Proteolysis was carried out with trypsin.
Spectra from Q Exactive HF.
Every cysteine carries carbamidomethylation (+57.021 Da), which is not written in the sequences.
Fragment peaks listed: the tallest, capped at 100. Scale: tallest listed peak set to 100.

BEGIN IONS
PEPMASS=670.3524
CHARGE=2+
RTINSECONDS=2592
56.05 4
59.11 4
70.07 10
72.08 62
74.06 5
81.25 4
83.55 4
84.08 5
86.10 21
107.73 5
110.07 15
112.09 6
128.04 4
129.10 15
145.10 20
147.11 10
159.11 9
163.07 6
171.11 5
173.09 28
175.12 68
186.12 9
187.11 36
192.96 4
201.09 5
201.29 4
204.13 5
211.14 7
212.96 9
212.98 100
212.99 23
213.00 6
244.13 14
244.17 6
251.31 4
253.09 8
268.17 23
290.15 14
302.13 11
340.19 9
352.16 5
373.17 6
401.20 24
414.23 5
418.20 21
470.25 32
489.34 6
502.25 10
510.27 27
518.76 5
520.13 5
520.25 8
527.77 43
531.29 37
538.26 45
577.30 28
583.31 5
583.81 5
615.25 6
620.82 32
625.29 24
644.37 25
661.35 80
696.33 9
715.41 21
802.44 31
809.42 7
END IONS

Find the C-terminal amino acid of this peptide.
Arginine, R.

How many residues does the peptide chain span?
It contains 12 residues.

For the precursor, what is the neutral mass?
The calculation (m/z − 1.00728) × 2 returns 1338.690 Da.

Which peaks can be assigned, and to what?
175.12 (y1 +R), 290.15 (y2 +D), 418.20 (y3 +Q), 531.29 (y4 +L), 644.37 (y5 +I), 715.41 (y6 +A), 802.44 (y7 +S), 470.25 (y8(2+) +H), 527.77 (y9(2+) +D), 577.30 (y10(2+) +V), 620.82 (y11(2+) +S), 187.11 (b2 +VS), 401.20 (b4 +VD), 538.26 (b5 +H), 625.29 (b6 +S), 696.33 (b7 +A), 809.42 (b8 +I), 518.76 (y9-H2O(2+)), 268.17 (b3-H2O), 520.25 (b5-H2O), 159.11 (a2), 510.27 (a5), 661.35 (p-H2O(2+)), 253.09 (int. DH), 302.13 (int. SVD), 352.16 (int. VDH), 72.08 (imm. V), 86.10 (imm. L/I), 110.07 (imm. H), 112.09 (imm. R-NH3)

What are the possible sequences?
1) VSVDHSAILQDR (confidence 99%)

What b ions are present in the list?
b2, b4, b5, b6, b7 and b8.